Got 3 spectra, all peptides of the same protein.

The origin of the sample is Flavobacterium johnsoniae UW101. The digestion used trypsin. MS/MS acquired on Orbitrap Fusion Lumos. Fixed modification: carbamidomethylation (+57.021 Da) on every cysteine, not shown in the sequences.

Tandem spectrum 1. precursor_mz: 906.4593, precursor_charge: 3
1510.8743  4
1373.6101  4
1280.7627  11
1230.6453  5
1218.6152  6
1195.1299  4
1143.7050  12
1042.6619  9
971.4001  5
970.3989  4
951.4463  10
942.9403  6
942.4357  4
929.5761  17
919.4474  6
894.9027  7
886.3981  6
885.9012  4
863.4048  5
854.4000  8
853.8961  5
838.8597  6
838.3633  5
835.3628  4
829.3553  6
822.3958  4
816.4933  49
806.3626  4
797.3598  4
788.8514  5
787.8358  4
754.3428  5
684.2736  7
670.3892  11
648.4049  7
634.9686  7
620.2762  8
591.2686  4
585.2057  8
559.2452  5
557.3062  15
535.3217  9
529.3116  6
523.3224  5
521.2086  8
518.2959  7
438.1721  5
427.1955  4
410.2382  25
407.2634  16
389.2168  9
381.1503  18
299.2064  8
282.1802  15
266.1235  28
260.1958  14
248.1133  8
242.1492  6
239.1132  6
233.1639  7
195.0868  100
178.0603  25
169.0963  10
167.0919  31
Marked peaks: y2 260.1958; y3 407.2634; y4 535.3217; y5 648.4049; y7 816.4933; y8 929.5761; y9 1042.6619; y10 1143.7050; y11 1280.7627; b2 195.0868; b3 266.1235; b4 381.1503; b5 438.1721; b6 585.2057; b7 684.2736; b11 970.3989; b16^2 787.8358; b17^2 838.3633; b18^2 894.9027; b19^2 951.4463; y4-17 518.2959; b3-18 248.1133; b6-64 521.2086; b7-64 620.2762; b10-64 835.3628; b15-64 1373.6101; b17-18^2 829.3553; b18-18^2 885.9012; b18-17^2 886.3981; b19-18^2 942.4357; b19-17^2 942.9403; a2 167.0919; int PA 169.0963; int HT 239.1132; int LQ 242.1492; int LPA 282.1802; int LQF 389.2168; int PALQ 410.2382; int PALQF 557.3062; int PALQFI 670.3892; b17^2 M+1 838.8597; b11 M+1 971.4001
Best candidate: GHADGM(+15.99)VSGAAHTTQHTILPALQFIK, probability 0.99

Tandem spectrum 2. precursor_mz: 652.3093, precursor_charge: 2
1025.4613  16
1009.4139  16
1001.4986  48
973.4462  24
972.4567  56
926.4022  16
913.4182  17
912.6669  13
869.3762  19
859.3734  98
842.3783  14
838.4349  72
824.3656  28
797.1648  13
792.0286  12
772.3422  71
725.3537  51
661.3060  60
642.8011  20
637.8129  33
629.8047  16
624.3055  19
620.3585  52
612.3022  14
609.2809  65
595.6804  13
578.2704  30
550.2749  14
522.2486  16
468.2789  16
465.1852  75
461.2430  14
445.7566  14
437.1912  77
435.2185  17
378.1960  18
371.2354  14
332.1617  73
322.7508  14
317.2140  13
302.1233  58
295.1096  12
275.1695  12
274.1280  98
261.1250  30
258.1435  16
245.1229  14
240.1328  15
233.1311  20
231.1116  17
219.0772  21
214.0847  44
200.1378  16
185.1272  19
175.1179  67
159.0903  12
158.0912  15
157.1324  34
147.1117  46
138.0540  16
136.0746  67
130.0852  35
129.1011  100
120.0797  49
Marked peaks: y1 147.1117; y4 378.1960; y5 435.2185; y6 522.2486; y7 609.2809; y8 772.3422; y9 859.3734; y10 972.4567; b2 185.1272; b3 332.1617; y1-18 129.1011; y1-17 130.0852; b5-64 468.2789; a2 157.1324; imm. Y 136.0746
Best candidate: IAM(+15.99)LSYSSGSSGK, probability 0.99

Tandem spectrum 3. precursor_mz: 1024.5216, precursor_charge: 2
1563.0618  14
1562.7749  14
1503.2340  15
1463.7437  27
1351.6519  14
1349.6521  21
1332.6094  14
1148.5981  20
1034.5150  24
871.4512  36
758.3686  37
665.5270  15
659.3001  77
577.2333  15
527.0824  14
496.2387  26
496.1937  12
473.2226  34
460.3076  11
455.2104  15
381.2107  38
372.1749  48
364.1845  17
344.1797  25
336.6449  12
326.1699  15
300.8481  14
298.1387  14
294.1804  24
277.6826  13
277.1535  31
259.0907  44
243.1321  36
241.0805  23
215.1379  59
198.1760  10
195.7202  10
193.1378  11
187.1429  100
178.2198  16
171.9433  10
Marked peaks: y2 294.1804; y3 381.2107; y4 496.2387; y5 659.3001; y6 758.3686; y7 871.4512; y8 1034.5150; y11 1349.6521; b2 215.1379; b3 344.1797; b4 473.2226; y2-17 277.1535; y3-17 364.1845; b3-18 326.1699; b4-18 455.2104; a2 187.1429; int EE-18 241.0805; int LE 243.1321; int EE 259.0907; int LEE 372.1749
Best candidate: TLEELLDSLYLVYDSFK, probability 0.99

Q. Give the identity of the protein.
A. Phosphate acetyltransferase (Fjoh_3529, A5FE25).

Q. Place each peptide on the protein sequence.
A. TLEELLDSLYLVYDSFK (147-163), GHADGMVSGAAHTTQHTILPALQFIK (488-513), IAMLSYSSGSSGK (570-582).

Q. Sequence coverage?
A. Residues covered: 56; residues in the protein: 697; coverage: 8%.